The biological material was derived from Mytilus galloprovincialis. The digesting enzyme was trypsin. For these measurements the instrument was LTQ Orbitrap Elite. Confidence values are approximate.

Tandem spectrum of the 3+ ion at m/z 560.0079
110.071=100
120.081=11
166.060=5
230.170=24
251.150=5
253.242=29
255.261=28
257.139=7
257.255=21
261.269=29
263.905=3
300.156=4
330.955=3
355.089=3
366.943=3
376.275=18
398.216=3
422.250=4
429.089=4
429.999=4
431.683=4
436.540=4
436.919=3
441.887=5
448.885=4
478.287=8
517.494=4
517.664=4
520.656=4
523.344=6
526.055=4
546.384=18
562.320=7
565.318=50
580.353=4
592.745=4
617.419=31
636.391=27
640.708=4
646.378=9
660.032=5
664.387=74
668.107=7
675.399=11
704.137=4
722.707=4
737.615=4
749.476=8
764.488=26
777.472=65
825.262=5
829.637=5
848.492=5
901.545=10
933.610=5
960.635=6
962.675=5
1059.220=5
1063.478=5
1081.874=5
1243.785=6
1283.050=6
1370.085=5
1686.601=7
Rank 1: (tmt)-FTSVIHFAGLK(tmt) [secure]
Modified residues: a TMT 6/10/11-plex tag on the N-terminus and a TMT 6/10/11-plex tag on K11
Elemental formula: C75[13C]8H130N16[15N]2O18
Theoretical neutral mass: 1677.0020 Da
Mass error: -0.1 ppm
Intensity explained: 61%
Measured neutral mass: 1677.002 Da
Stretches of unproven order: F1-T2, G9-L10
Peak labels: 110.071 = immonium H, 120.081 = immonium F, 230.170 = cleaved tag, 251.150 = internal-IH, 376.275 = y1, 398.216 = internal-IHF, 478.287 = b2, 546.384 = y3, 565.318 = b3, 617.419 = y4, 636.391 = a4, 646.378 = b4-H2O, 664.387 = b4, 749.476 = a5, 764.488 = y5, 777.472 = b5, 901.545 = y6